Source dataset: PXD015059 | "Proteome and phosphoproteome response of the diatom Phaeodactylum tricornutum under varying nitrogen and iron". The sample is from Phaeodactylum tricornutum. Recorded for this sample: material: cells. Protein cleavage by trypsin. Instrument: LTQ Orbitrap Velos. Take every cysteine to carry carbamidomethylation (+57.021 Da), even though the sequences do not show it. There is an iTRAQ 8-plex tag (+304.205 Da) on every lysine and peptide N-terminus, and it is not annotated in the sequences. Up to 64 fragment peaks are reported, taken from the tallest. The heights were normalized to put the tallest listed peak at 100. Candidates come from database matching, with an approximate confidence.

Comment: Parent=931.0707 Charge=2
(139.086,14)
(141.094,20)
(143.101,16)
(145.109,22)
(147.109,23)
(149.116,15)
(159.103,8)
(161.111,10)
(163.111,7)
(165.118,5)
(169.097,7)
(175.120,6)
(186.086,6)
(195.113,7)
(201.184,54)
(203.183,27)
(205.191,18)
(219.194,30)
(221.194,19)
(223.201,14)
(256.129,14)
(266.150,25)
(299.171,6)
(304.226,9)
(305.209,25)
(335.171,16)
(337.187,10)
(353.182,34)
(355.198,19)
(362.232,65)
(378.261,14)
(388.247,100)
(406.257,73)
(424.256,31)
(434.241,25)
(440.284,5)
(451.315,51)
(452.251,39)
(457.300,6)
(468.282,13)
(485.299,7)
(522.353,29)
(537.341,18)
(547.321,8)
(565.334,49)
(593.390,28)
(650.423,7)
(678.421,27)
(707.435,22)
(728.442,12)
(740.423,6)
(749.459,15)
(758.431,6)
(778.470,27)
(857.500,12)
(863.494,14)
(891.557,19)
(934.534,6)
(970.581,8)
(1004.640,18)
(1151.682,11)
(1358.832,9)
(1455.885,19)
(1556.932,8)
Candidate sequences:
- TPPASVLLANAAK: 99%
Modified residues: only the fixed ones
Formula: C70[13C]14H145N21[15N]2O23
Theoretical neutral mass: 1860.1294 Da
Mass error: -1.4 ppm
Bond coverage: 10 of 12
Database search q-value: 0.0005
Organism: Phaeodactylum tricornutum
Annotation: 451.315 [y1], 522.353 [y2], 593.390 [y3], 707.435 [y4], 778.470 [y5], 891.557 [y6], 1004.640 [y7], 1358.832 [y11], 1455.885 [y12], 728.442 [y12^2], 406.257 [b1], 758.431 [b5], 857.500 [b6], 970.581 [b7], 485.299 [b2-H2O], 740.423 [b5-H2O], 378.261 [a1], 256.129 [int(PAS)], 266.150 [int(PPA)], 299.171 [int(LAN)], 353.182 [int(PPAS)], 355.198 [int(PASV)], 452.251 [int(PPASV)], 468.282 [int(PASVL)], 565.334 [int(PPASVL)], 305.209 [whole tag]